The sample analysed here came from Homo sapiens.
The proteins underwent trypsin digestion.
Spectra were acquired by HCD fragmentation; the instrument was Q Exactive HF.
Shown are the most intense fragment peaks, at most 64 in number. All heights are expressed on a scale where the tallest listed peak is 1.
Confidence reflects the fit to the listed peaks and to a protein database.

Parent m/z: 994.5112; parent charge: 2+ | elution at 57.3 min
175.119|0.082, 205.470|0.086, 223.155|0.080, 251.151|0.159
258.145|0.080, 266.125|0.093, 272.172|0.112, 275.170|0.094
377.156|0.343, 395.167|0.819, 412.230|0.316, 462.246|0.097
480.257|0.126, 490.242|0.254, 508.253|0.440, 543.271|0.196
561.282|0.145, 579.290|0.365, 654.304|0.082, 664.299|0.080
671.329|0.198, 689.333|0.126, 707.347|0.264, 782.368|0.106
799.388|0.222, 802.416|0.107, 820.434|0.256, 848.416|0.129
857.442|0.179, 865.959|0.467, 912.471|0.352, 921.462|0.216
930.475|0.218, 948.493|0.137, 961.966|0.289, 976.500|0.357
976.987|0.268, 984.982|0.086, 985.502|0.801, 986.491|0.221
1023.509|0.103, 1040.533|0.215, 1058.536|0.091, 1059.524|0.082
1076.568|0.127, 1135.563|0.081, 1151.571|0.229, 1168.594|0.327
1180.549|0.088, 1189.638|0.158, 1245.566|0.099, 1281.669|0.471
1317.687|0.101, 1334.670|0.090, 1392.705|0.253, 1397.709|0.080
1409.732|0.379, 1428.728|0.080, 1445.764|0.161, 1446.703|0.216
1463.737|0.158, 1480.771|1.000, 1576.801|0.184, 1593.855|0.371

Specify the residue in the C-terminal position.
Residue: lysine (K).

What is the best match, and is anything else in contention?
EQHLAQLQQLQQMHQK [secure, 99%]

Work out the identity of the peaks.
275.17 y2, 412.23 y3, 543.27 y4, 671.33 y5, 799.39 y6, 912.47 y7, 1040.53 y8, 1168.59 y9, 1281.67 y10, 1409.73 y11, 1480.77 y12, 1593.86 y13, 865.96 y14++, 395.17 b3, 508.25 b4, 579.29 b5, 707.35 b6, 820.43 b7, 948.49 b8, 1189.64 b10, 1317.69 b11, 1445.76 b12, 1576.80 b13, 921.46 b15++, 258.15 y2-NH3, 654.30 y5-NH3, 782.37 y6-NH3, 1023.51 y8-NH3, 1151.57 y9-NH3, 1392.71 y11-NH3, 1463.74 y12-NH3, 377.16 b3-H2O, 490.24 b4-H2O, 561.28 b5-H2O, 689.33 b6-H2O, 802.42 b7-H2O, 930.48 b8-H2O, 1058.54 b9-H2O, 1059.52 b9-NH3, 1428.73 b12-NH3, 848.42 b14-H2O++, 480.26 a4, 985.50 precursor-H2O++, 223.16 int. HL-CO, 251.15 int. HL, 266.13 int. QH